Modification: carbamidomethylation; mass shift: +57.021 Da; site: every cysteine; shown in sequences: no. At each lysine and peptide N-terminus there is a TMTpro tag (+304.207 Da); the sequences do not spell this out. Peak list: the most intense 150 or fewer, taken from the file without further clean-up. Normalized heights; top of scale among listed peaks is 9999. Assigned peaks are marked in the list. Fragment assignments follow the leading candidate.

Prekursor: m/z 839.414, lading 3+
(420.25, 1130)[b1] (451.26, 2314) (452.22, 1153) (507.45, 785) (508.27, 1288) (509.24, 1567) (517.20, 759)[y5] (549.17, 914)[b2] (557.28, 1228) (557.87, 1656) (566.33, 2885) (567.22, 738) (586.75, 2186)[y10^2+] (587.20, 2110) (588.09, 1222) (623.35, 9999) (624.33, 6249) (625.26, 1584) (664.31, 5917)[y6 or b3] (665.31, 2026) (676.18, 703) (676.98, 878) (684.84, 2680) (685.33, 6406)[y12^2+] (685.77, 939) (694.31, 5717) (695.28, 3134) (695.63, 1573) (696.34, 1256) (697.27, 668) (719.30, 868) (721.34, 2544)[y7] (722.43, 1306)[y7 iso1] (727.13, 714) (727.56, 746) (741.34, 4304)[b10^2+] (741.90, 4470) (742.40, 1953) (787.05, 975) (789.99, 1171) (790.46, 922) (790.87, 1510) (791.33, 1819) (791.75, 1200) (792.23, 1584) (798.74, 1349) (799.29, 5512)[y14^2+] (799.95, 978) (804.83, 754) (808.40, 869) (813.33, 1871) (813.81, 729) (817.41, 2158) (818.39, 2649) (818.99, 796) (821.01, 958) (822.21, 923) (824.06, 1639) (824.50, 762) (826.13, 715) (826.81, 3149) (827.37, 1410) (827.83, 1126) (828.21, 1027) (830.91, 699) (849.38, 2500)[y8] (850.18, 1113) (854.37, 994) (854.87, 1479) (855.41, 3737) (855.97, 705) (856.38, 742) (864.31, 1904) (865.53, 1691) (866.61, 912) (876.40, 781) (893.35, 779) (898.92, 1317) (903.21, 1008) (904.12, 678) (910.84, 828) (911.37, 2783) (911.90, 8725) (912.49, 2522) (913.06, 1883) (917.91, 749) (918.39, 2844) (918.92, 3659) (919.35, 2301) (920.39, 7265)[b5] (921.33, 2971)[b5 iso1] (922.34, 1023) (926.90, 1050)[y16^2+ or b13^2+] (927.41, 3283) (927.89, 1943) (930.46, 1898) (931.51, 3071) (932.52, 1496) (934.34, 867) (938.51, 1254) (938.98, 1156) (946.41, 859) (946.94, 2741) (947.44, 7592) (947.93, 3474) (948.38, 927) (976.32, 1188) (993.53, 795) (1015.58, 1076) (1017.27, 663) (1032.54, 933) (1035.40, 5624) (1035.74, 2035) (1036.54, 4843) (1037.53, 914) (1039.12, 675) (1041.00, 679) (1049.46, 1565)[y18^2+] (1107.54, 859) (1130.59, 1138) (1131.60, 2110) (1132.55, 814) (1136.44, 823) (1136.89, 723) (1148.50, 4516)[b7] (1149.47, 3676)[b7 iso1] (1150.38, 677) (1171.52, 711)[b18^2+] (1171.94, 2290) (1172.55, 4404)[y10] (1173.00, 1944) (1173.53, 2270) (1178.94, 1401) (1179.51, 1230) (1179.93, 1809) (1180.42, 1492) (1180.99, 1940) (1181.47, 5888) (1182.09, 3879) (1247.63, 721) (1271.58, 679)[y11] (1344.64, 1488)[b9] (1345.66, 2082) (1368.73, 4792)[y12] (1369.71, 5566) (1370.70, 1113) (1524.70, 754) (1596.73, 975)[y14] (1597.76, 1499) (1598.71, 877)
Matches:
1) DEDQQPMPVHWQGFSLAAR (confidence 99%)
Formula: C105[13C]7H167N29[15N]2O33S
Calculated monoisotopic mass: 2515.2239 Da
Bonds covered: 11 of 18
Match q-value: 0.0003
Measured neutral mass: 2515.220 Da
Residues whose order the peaks leave open: D3-Q5, P6-M7, G13-F14, S15-A18

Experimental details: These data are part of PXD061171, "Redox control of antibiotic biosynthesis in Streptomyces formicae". Biological source: Streptomyces formicae. enzyme=trypsin. Instrument: Orbitrap Eclipse, CID. Expect fragment mass errors of up to 0.5 m/z.